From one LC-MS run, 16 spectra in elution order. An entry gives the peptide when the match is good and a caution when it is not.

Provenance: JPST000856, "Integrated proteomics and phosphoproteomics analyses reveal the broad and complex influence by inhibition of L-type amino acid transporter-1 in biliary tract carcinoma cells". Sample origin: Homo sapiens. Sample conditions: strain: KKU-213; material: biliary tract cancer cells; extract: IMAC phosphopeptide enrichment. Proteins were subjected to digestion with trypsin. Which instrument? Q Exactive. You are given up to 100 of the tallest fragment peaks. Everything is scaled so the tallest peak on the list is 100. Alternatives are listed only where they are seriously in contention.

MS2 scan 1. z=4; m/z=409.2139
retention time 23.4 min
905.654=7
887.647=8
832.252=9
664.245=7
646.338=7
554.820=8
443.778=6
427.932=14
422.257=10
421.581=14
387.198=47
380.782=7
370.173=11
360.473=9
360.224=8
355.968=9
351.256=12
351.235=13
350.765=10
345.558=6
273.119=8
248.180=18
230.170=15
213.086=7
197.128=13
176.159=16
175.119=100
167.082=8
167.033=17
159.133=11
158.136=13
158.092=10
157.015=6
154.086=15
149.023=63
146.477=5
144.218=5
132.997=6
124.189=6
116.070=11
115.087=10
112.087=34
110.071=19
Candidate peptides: unassigned

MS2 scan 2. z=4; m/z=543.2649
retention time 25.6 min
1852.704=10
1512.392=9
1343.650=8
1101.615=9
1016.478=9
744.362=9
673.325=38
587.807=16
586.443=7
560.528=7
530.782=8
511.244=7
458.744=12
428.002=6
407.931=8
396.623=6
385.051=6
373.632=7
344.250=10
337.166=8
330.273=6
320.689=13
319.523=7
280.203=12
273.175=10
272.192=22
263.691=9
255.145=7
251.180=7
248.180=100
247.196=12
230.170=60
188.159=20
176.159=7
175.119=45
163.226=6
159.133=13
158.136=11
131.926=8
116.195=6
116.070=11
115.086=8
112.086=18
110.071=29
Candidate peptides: none found

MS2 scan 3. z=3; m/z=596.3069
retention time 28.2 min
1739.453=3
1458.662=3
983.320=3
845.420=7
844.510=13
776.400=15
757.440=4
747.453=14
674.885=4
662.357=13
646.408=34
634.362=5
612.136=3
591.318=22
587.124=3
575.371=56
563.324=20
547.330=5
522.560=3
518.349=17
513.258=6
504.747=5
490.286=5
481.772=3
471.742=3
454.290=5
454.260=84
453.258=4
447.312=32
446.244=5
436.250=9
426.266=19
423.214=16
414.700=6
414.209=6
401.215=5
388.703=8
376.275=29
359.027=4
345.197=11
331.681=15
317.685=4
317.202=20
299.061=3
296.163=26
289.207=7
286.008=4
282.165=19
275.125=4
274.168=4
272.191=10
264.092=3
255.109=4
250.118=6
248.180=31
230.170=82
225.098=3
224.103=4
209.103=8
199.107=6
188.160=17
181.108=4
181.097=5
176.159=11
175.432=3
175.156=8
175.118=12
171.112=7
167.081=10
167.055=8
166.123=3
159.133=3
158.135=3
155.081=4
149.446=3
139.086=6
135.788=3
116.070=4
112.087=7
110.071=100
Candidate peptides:
1) (tmt)-SHHANS(ph)PTAGAAK(tmt) [0.99]
Matched peaks:
m/z 376.275: y1
m/z 447.312: y2
m/z 518.349: y3
m/z 575.371: y4
m/z 646.408: y5
m/z 747.453: y6
m/z 844.510: y7
m/z 317.202: b1
m/z 454.260: b2
m/z 591.318: b3
m/z 296.163: b3++
m/z 662.357: b4
m/z 331.681: b4++
m/z 776.400: b5
m/z 388.703: b5++
m/z 436.250: b2-H2O
m/z 845.420: b6-H3PO4
m/z 423.214: b6-H3PO4++
m/z 471.742: b7-H3PO4++
m/z 289.207: a1
m/z 426.266: a2
m/z 563.324: a3
m/z 634.362: a4
m/z 171.112: internal PT-CO
m/z 181.097: internal PT-H2O
m/z 181.108: internal HA-CO
m/z 199.107: internal PT
m/z 209.103: internal HA
m/z 275.125: internal HH
m/z 110.071: H immonium
m/z 230.170: cleaved tag

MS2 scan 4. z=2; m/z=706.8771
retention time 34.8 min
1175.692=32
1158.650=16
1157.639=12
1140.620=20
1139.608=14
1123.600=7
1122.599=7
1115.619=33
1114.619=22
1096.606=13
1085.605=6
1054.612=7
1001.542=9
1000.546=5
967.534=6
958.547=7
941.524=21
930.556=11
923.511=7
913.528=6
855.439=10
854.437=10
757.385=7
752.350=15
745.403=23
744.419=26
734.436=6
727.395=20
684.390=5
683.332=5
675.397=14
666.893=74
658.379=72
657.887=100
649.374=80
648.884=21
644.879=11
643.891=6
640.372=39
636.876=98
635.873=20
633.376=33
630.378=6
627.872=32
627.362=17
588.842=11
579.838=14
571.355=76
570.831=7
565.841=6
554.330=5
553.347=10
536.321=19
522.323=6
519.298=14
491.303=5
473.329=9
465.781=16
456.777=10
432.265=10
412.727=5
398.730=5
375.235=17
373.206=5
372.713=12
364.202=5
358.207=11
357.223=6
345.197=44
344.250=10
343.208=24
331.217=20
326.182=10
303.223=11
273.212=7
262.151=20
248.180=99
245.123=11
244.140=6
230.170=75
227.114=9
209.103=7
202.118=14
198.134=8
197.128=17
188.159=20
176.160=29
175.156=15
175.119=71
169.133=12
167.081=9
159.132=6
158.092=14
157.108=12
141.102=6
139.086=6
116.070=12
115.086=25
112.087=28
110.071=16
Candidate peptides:
1) (tmt)-TTSRS(ph)PVLSR [0.99]
Matched peaks:
m/z 175.119: y1
m/z 262.151: y2
m/z 375.235: y3
m/z 571.355: y5
m/z 331.217: b1
m/z 432.265: b2
m/z 519.298: b3
m/z 675.397: b4
m/z 157.108: y1-H2O
m/z 158.092: y1-NH3
m/z 244.140: y2-H2O
m/z 245.123: y2-NH3
m/z 357.223: y3-H2O
m/z 358.207: y3-NH3
m/z 553.347: y5-H2O
m/z 554.330: y5-NH3
m/z 640.372: y6-H3PO4
m/z 744.419: b5-H3PO4
m/z 372.713: b5-H3PO4++
m/z 570.831: b9-H3PO4++
m/z 303.223: a1
m/z 491.303: a3
m/z 657.887: precursor-H3PO4++
m/z 112.087: R-NH3 immonium
m/z 230.170: cleaved tag

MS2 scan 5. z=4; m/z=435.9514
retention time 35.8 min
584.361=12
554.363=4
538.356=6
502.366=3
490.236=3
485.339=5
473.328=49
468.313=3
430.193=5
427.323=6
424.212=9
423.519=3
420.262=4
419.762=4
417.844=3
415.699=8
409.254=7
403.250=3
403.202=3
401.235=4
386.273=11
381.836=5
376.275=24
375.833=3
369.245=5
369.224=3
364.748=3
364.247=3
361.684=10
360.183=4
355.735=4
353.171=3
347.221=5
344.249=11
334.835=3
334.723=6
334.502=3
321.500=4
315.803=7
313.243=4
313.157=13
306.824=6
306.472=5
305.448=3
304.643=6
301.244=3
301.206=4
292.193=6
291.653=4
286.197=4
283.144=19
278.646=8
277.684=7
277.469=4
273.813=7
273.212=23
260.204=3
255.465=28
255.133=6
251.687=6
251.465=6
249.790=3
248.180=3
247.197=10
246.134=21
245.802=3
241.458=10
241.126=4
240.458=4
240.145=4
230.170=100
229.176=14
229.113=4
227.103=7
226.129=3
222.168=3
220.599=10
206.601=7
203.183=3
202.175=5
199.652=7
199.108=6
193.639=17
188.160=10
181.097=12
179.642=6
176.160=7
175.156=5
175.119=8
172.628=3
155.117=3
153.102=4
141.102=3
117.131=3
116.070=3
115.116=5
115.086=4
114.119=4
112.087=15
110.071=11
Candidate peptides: no confident match

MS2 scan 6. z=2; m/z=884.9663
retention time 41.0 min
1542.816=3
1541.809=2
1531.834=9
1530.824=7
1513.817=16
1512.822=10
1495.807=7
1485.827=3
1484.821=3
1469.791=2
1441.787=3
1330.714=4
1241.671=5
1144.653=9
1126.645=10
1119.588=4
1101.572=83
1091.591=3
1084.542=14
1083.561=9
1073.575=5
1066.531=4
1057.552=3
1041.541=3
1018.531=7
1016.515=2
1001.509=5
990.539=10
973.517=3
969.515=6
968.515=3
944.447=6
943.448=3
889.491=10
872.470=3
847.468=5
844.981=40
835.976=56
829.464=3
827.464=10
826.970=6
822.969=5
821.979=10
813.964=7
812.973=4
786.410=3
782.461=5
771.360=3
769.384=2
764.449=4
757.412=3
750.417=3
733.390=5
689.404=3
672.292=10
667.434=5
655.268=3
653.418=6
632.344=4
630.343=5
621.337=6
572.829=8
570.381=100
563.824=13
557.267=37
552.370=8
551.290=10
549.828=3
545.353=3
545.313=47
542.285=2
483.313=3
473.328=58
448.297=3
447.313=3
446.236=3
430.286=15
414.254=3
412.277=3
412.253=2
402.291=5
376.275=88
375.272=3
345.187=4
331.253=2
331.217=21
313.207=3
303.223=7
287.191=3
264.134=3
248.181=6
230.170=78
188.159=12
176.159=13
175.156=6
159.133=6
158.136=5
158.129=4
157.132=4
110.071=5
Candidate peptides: unknown

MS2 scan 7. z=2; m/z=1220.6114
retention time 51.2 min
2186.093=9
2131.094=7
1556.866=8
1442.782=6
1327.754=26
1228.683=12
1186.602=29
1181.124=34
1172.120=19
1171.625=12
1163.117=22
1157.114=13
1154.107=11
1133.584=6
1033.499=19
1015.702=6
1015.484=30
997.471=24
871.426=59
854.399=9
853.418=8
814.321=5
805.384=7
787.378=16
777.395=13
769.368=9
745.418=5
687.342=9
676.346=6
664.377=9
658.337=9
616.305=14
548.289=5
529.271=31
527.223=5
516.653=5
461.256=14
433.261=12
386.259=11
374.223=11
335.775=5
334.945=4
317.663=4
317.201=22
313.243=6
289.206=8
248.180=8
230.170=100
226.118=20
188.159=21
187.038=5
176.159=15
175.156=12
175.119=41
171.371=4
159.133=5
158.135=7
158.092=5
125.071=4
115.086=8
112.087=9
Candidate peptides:
1) (tmt)-SGSS(ph)QELDVK(tmt)PSASPQER [0.95]
Matched peaks:
m/z 175.119: y1
m/z 529.271: y4
m/z 616.305: y5
m/z 687.342: y6
m/z 871.426: y8
m/z 1228.683: y9
m/z 1327.754: y10
m/z 664.377: y10++
m/z 1442.782: y11
m/z 317.201: b1
m/z 374.223: b2
m/z 461.256: b3
m/z 158.092: y1-NH3
m/z 853.418: y8-H2O
m/z 854.399: y8-NH3
m/z 658.337: b5-H3PO4
m/z 787.378: b6-H3PO4
m/z 1015.484: b8-H3PO4
m/z 289.206: a1
m/z 433.261: a3
m/z 1171.625: precursor-H3PO4++
m/z 226.118: internal PQ
m/z 112.087: R-NH3 immonium
m/z 230.170: cleaved tag
m/z 1172.120: precursor-H3PO4++ 13C

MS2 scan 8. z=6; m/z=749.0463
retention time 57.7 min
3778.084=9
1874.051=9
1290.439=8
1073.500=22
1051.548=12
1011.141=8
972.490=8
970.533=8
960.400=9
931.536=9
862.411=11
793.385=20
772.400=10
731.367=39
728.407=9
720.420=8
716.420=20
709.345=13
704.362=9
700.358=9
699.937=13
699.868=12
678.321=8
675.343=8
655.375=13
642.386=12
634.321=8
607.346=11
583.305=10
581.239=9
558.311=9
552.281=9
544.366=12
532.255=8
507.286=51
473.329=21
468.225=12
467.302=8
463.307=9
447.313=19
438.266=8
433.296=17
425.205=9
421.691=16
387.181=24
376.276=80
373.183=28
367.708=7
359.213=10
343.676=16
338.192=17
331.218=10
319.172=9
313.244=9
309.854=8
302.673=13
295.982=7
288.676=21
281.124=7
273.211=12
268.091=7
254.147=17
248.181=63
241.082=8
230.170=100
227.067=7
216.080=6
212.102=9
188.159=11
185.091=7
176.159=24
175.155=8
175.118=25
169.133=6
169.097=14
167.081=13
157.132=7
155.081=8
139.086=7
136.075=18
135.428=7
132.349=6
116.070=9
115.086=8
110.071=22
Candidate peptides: no confident match

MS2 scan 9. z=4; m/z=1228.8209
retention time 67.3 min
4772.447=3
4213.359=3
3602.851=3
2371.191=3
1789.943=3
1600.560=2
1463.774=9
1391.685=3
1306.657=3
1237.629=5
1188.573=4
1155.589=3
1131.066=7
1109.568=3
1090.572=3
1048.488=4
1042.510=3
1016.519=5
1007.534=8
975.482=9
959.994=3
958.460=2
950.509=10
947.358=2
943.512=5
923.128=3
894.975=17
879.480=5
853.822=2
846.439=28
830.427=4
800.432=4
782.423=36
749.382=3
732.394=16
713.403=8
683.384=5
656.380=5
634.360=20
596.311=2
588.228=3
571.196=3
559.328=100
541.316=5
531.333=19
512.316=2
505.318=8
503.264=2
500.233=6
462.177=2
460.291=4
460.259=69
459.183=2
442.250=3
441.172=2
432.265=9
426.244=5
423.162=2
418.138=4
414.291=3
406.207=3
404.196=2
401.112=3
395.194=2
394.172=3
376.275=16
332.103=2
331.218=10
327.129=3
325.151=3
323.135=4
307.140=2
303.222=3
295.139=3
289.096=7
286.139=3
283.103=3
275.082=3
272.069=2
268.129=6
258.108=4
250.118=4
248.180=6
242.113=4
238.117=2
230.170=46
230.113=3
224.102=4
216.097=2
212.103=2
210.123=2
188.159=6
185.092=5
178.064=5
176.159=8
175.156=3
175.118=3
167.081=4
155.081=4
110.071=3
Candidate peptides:
1) (tmt)-TEVPGS(ph)PAGTEGNC(cam)QEATGPSTVDTQNEPLDMK(tmt)EPDEEK(tmt) [0.98]
Matched peaks:
m/z 376.275: y1
m/z 505.318: y2
m/z 634.360: y3
m/z 749.382: y4
m/z 846.439: y5
m/z 975.482: y6
m/z 1463.774: y8
m/z 732.394: y8++
m/z 894.975: y11++
m/z 1016.519: y13++
m/z 1131.066: y15++
m/z 1188.573: y16++
m/z 331.218: b1
m/z 460.259: b2
m/z 559.328: b3
m/z 656.380: b4
m/z 713.403: b5
m/z 1048.488: b8
m/z 958.460: y6-NH3
m/z 442.250: b2-H2O
m/z 541.316: b3-H2O
m/z 782.423: b6-H3PO4
m/z 879.480: b7-H3PO4
m/z 950.509: b8-H3PO4
m/z 1007.534: b9-H3PO4
m/z 1237.629: b11-H3PO4
m/z 303.222: a1
m/z 432.265: a2
m/z 531.333: a3
m/z 155.081: internal PG
m/z 167.081: internal PS-H2O
m/z 185.092: internal PS
m/z 212.103: internal TQ-H2O
m/z 224.102: internal GPS-H2O
m/z 230.113: internal TQ
m/z 242.113: internal GPS
m/z 258.108: internal QE
m/z 268.129: internal PST-H2O
m/z 275.082: internal NC(cam)
m/z 286.139: internal PST
m/z 289.096: internal C(cam)Q
m/z 332.103: internal GNC(cam)
m/z 418.138: internal C(cam)QE
m/z 459.183: internal DTQN
m/z 500.233: internal PSTVD
m/z 943.512: internal PLDMK(tmt)E
m/z 230.170: cleaved tag

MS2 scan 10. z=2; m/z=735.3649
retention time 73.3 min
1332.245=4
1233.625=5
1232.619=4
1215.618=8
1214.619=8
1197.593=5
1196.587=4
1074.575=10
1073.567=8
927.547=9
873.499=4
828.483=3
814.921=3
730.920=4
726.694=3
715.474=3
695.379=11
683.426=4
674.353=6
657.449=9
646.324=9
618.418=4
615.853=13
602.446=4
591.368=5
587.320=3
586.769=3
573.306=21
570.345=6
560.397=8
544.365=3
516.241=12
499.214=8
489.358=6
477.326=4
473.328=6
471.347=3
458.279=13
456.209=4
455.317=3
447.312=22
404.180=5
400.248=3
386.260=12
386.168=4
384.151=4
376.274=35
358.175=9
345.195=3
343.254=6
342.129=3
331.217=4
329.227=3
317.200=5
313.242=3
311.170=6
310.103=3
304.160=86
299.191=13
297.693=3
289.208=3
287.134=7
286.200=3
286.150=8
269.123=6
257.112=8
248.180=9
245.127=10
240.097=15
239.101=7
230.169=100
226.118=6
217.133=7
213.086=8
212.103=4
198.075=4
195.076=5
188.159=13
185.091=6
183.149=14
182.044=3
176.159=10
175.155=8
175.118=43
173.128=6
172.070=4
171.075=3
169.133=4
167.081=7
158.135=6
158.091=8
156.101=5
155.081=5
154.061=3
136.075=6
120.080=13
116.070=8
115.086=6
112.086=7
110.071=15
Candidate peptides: unidentified

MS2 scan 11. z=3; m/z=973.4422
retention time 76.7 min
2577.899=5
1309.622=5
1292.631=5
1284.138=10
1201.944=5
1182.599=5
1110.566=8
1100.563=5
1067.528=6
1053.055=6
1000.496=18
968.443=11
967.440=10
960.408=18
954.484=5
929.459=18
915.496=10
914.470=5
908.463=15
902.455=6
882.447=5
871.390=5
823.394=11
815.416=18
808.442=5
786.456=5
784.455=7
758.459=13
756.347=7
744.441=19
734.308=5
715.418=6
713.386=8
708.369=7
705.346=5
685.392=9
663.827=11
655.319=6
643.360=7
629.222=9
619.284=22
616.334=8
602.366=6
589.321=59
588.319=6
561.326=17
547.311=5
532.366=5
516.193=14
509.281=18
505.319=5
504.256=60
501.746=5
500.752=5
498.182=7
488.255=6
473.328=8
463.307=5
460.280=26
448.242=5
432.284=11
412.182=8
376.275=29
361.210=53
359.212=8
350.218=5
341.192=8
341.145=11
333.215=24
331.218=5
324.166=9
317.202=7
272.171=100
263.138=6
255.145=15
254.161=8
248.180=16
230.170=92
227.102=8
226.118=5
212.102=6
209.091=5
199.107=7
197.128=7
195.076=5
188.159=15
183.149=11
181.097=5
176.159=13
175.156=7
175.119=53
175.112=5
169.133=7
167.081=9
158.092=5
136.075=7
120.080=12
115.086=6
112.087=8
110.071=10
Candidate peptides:
1) (tmt)-MVEPENAVTIT(ph)PLRPEDDYS(ph)PR [0.75]
2) (tmt)-MVEPENAVT(ph)ITPLRPEDDYS(ph)PR [0.20]
The doubt is over which residue is modified.
Matched peaks (best match):
m/z 175.119: y1
m/z 272.171: y2
m/z 361.210: b1
m/z 460.280: b2
m/z 589.321: b3
m/z 815.416: b5
m/z 929.459: b6
m/z 1000.496: b7
m/z 158.092: y1-NH3
m/z 254.161: y2-H2O
m/z 255.145: y2-NH3
m/z 341.192: y3-H3PO4
m/z 504.256: y4-H3PO4
m/z 619.284: y5-H3PO4
m/z 734.308: y6-H3PO4
m/z 960.408: y8-H3PO4
m/z 663.827: y11-H3PO4++
m/z 1182.599: b9-H2O
m/z 333.215: a1
m/z 432.284: a2
m/z 561.326: a3
m/z 967.440: precursor-H2O+++
m/z 199.107: internal EP-CO
m/z 209.091: internal EP-H2O
m/z 227.102: internal EP
m/z 341.145: internal PEN
m/z 412.182: internal PENA
m/z 708.369: internal PLRPED
m/z 112.087: R-NH3 immonium
m/z 136.075: Y immonium
m/z 230.170: cleaved tag

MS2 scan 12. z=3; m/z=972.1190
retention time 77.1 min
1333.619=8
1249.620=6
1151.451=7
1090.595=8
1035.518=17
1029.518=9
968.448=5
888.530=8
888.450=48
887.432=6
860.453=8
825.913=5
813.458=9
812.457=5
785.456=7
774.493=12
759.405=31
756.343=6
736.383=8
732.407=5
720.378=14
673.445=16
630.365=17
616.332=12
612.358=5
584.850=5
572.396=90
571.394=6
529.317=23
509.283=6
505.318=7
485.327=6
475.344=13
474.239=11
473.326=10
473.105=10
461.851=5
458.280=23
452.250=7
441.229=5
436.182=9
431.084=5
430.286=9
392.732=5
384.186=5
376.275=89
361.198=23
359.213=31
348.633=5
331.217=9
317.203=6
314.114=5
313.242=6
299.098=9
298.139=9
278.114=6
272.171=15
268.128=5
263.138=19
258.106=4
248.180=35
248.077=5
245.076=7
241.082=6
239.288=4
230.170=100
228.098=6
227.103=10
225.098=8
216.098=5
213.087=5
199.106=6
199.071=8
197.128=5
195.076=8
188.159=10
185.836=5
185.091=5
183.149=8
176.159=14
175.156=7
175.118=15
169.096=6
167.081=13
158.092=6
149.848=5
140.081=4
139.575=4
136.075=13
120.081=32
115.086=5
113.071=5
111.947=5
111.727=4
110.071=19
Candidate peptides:
1) (tmt)-EVATEEFNS(ph)DIS(ph)LSDNTTPVK(tmt) [0.85]
2) (tmt)-EVATEEFNSDIS(ph)LS(ph)DNTTPVK(tmt) [0.05]
3) (tmt)-EVATEEFNS(ph)DISLS(ph)DNTTPVK(tmt) [0.05]
The doubt is over which residue is modified.
Matched peaks (best match):
m/z 376.275: y1
m/z 475.344: y2
m/z 572.396: y3
m/z 673.445: y4
m/z 774.493: y5
m/z 888.530: y6
m/z 1090.595: y8
m/z 359.213: b1
m/z 458.280: b2
m/z 529.317: b3
m/z 630.365: b4
m/z 759.405: b5
m/z 888.450: b6
m/z 1035.518: b7
m/z 612.358: b4-H2O
m/z 1333.619: b10-H3PO4
m/z 331.217: a1
m/z 430.286: a2
m/z 860.453: a6
m/z 197.128: internal PV
m/z 199.106: internal TP
m/z 216.098: internal NT
m/z 120.081: F immonium
m/z 230.170: cleaved tag

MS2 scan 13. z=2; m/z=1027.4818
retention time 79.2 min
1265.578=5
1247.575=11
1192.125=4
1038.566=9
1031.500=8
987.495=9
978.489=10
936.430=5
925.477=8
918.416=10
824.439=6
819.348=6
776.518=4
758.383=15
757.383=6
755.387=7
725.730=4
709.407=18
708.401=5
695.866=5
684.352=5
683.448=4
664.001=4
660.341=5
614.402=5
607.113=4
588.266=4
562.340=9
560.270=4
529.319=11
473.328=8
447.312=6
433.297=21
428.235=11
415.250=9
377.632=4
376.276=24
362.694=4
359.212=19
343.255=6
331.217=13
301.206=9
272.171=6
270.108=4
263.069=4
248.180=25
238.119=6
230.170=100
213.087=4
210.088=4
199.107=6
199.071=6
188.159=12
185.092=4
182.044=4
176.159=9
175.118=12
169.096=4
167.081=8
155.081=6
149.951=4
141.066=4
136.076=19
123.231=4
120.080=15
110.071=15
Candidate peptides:
1) (tmt)-ES(ph)C(cam)GSSVLTDFEGK(tmt) [0.55]
2) (tmt)-ESC(cam)GS(ph)SVLTDFEGK(tmt) [0.25]
3) (tmt)-ESC(cam)GSS(ph)VLTDFEGK(tmt) [0.15]
The doubt is over which residue is modified.
Matched peaks (best match):
m/z 376.276: y1
m/z 433.297: y2
m/z 562.340: y3
m/z 709.407: y4
m/z 824.439: y5
m/z 925.477: y6
m/z 1038.566: y7
m/z 359.212: b1
m/z 428.235: b2-H3PO4
m/z 588.266: b3-H3PO4
m/z 819.348: b6-H3PO4
m/z 918.416: b7-H3PO4
m/z 1031.500: b8-H3PO4
m/z 1247.575: b10-H3PO4
m/z 331.217: a1
m/z 978.489: precursor-H3PO4++
m/z 120.080: F immonium
m/z 230.170: cleaved tag

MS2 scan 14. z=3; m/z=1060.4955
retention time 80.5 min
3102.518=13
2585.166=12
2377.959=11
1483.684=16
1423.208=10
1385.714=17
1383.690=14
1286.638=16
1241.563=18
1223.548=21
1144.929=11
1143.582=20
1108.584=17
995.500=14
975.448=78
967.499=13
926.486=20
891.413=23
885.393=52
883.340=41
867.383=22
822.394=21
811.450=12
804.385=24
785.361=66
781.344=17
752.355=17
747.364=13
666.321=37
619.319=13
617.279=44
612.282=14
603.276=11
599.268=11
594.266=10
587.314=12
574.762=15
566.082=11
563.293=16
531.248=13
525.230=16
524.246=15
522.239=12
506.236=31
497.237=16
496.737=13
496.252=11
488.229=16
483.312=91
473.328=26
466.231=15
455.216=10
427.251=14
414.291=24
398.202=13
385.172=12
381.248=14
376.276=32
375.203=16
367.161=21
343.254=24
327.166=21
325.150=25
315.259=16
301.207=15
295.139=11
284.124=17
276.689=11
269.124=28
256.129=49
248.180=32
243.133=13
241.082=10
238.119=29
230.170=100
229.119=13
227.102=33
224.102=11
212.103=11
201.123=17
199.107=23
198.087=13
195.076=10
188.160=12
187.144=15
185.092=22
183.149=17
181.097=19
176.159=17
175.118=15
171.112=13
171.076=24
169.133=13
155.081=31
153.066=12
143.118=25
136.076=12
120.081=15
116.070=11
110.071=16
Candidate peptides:
1) (tmt)-AGS(ph)NEDPILAPSGT(ph)PPPTIPPDETFGGR [0.70]
2) (tmt)-AGS(ph)NEDPILAPS(ph)GTPPPTIPPDETFGGR [0.20]
The doubt is over which residue is modified.
Matched peaks (best match):
m/z 175.118: y1
m/z 666.321: y6
m/z 781.344: y7
m/z 975.448: y9
m/z 488.229: y9++
m/z 1286.638: y12
m/z 1383.690: y13
m/z 301.207: b1
m/z 525.230: b3
m/z 883.340: b6
m/z 325.150: y6-NH3++
m/z 427.251: b3-H3PO4
m/z 785.361: b6-H3PO4
m/z 995.500: b8-H3PO4
m/z 1108.584: b9-H3PO4
m/z 497.237: a3
m/z 238.119: internal APS-H2O
m/z 256.129: internal APS
m/z 455.216: internal EDPI
m/z 120.081: F immonium
m/z 230.170: cleaved tag

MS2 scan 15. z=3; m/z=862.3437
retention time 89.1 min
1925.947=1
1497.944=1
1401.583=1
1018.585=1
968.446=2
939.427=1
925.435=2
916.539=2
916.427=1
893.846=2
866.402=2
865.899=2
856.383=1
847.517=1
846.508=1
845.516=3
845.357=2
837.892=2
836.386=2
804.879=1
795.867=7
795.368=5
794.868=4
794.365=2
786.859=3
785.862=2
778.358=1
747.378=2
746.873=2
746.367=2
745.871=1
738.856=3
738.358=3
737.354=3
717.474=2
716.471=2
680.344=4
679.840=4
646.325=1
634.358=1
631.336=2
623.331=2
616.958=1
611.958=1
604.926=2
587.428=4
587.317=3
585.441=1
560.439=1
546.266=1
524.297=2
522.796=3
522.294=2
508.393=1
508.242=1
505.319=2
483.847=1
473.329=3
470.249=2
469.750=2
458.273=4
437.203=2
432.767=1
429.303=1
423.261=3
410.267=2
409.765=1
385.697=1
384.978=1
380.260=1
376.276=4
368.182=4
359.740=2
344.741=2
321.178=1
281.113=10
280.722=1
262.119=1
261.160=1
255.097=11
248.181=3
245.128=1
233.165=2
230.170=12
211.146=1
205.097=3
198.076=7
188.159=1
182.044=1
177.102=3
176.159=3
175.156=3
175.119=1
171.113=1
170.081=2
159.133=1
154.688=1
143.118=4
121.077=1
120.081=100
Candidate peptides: unidentified

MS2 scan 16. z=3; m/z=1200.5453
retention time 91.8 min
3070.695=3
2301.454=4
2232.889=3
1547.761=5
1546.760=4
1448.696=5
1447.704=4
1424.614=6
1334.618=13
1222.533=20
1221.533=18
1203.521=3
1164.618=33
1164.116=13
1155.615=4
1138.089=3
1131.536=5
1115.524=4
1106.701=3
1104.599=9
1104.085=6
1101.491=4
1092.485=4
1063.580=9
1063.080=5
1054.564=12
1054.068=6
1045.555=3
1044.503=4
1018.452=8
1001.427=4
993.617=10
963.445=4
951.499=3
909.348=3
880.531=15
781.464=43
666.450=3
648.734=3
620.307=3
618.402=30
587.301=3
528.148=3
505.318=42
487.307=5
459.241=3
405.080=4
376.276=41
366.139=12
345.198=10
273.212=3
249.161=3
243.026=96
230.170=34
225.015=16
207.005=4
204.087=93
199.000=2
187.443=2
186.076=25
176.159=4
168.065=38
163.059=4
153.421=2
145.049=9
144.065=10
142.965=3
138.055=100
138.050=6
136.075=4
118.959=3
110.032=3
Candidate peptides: no reliable match